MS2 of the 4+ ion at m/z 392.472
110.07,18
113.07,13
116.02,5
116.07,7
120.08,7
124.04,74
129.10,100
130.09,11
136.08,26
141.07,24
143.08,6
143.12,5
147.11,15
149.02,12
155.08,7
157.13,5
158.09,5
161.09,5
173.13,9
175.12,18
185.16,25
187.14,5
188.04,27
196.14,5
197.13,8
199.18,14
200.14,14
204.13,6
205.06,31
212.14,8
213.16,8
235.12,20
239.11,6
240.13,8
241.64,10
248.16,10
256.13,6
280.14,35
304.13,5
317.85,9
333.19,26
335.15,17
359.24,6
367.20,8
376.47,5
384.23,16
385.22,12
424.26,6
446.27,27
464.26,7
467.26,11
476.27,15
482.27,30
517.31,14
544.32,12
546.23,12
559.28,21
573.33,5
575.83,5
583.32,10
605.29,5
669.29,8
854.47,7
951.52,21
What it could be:
1) GM(+15.99)VLAKPGTITPHTK - 99%
PTMs: oxidation on M2
Elemental formula: C69H119N19O20S
Calculated monoisotopic mass: 1565.8599 Da
Intensity explained: 42%
Backbone bonds with an ion: 10 of 14
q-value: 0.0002
Residues whose order the peaks leave open: G1-M2, A5-K6, G8-I10
Fragment ions: imm(H) = 110.07, y2-NH3++ = 116.07, y1-H2O = 129.10, y1-NH3 = 130.09, b2-CH4SO = 141.07, y1 = 147.11, b2 = 205.06, b3-CH4SO = 240.13, y4++ = 241.64, y2 = 248.16, int. PGT = 256.13, b3 = 304.13, y9+++ = 317.85, y3-H2O = 367.20, precursor-CH4SO++++ = 376.47, y3 = 385.22, b5-CH4SO = 424.26, y4-H2O = 464.26, y9-H2O++ = 467.26, y9++ = 476.27, y4 = 482.27, y11++ = 575.83, y5 = 583.32, y8 = 854.47, y9 = 951.52

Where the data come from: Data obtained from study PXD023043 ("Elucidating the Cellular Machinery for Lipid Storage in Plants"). The specimen is from Nicotiana benthamiana. Sample conditions: material: leaf GFP affinity capture eluate; extract: GFP-Trap pull-down, in-gel trypsin digest. The digest was prepared with trypsin. Tandem mass spectra were obtained on Q Exactive.